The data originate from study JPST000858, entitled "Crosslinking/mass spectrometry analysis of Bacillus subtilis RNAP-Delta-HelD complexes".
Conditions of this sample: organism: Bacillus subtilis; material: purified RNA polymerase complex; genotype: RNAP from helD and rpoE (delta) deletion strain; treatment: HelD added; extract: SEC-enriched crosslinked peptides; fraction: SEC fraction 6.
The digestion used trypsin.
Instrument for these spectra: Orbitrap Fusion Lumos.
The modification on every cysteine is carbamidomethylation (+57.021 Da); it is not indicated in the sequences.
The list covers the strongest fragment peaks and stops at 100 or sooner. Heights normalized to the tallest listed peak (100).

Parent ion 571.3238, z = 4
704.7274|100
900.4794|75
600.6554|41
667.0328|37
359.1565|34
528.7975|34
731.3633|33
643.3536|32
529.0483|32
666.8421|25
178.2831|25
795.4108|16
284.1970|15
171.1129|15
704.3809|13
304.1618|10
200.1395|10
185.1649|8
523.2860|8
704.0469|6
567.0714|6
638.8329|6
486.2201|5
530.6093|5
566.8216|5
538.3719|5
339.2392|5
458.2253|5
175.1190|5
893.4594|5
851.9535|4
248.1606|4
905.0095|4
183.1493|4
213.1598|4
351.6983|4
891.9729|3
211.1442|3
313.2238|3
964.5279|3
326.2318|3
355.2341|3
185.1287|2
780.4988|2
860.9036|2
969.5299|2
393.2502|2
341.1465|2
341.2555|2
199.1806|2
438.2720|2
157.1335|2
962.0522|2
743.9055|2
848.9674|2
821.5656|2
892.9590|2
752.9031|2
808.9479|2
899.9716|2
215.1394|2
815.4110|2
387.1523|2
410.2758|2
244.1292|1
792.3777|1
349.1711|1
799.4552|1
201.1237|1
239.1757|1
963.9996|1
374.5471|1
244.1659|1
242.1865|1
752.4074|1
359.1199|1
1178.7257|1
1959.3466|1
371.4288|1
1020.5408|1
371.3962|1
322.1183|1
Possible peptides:
- GILAKPLKEGTETIERLEER	99%
Formula: C99H172N28O33
Intensity explained: 75%
Cleavages seen: 12 of 19
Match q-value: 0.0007
Neutral mass: 2281.266 Da
Order taken from the database: G1-I2, G10-E12, T13-E15, R16-E18
Fragment ions: internal LA-CO (157.1335) | b2 (171.1129) | y1 (175.1190) | internal PL-CO (183.1493) | internal LA (185.1287) | internal AK (200.1395) | internal PL (211.1442) | internal TI (215.1394) | internal LK (242.1865) | b3 (284.1970) | y2 (304.1618) | internal LAK (313.2238) | internal KPL (339.2392) | y5^2 (351.6983) | b4 (355.2341) | internal LAKP (410.2758) | y8^2 (523.2860) | y18^4 (528.7975) | y18^4 isotope (529.0483) | y13^3 (530.6093) | precursor-H2O^4 (566.8216) | precursor-NH3^4 (567.0714) | y15^3 (600.6554) | y16^3 (643.3536) | y11^2 (666.8421) | y17^3 (667.0328) | y18^3 (704.7274) | y12^2 (731.3633) | y13^2 (795.4108) | b8 (821.5656) | y14^2 (851.9535) | y15-NH3^2 (891.9729) | y15^2 (900.4794) | y16^2 (964.5279)